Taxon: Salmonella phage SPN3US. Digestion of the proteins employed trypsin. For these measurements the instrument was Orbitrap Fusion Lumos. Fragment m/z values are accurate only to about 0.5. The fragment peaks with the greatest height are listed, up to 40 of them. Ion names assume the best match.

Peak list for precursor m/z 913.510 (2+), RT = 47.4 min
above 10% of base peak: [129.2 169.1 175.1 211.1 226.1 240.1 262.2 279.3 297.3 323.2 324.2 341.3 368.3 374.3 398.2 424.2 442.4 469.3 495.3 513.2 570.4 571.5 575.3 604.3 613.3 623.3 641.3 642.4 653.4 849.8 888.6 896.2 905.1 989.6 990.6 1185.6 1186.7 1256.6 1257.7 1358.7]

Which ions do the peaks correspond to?
175.1 (y1 +R), 604.3 (y5), 888.6 (y8 +GQV), 989.6 (y9 +T), 495.3 (y9++), 1185.6 (y11 +PV), 1256.6 (y12 +A), 226.1 (b2 +KP), 297.3 (b3 +A), 368.3 (b4 +A), 469.3 (b5 +T), 570.4 (b6 +T), 641.3 (b7 +A), 279.3 (b3-H2O), 623.3 (b7-H2O), 613.3 (a7)

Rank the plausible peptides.
KPAATTAPVTGQVQSLTR
Probability correct: 99%

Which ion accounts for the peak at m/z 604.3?
What appears at m/z 604.3 is y5, namely the last 5 residues (QSLTR), charge 1+.

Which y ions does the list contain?
y1, y5, y8, y9, y11 and y12.

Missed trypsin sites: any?
No missed cleavages.